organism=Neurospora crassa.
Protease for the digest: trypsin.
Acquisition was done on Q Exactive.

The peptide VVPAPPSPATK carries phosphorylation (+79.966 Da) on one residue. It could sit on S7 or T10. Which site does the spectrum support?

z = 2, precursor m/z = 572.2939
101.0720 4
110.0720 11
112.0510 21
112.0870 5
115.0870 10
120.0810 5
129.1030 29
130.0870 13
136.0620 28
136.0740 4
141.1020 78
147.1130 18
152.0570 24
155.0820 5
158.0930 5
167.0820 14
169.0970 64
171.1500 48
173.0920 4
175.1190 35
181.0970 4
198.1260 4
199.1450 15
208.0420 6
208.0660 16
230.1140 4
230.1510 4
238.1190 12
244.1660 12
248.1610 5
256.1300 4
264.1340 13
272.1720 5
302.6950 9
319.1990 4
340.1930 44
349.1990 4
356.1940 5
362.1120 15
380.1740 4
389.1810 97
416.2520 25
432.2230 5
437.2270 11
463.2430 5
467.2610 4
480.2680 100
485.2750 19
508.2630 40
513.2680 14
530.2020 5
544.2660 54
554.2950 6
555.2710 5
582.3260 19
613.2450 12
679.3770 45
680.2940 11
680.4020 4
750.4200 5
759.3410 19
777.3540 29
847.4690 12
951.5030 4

S7, not T10, is consistent with y2 at 248.1610, y3 at 319.1990 and y4 at 416.2520. Site = S7; peptide = VVPAPPS(ph)PATK.

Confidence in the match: 99%
Matched peaks: 129.1030: y1-H2O, 130.0870: y1-NH3, 147.1130: y1, 171.1500: a2, 199.1450: b2, 230.1510: y2-H2O, 248.1610: y2, 319.1990: y3, 340.1930: y7-H3PO4++, 362.1120: PPS(ph) internal, 380.1740: y7-H2O++, 389.1810: y7++, 416.2520: y4, 485.2750: y5-H3PO4, 530.2020: PAPPS(ph) internal, 582.3260: y6-H3PO4, 679.3770: y7-H3PO4, 680.2940: y6, 750.4200: y8-H3PO4, 759.3410: y7-H2O, 777.3540: y7, 847.4690: y9-H3PO4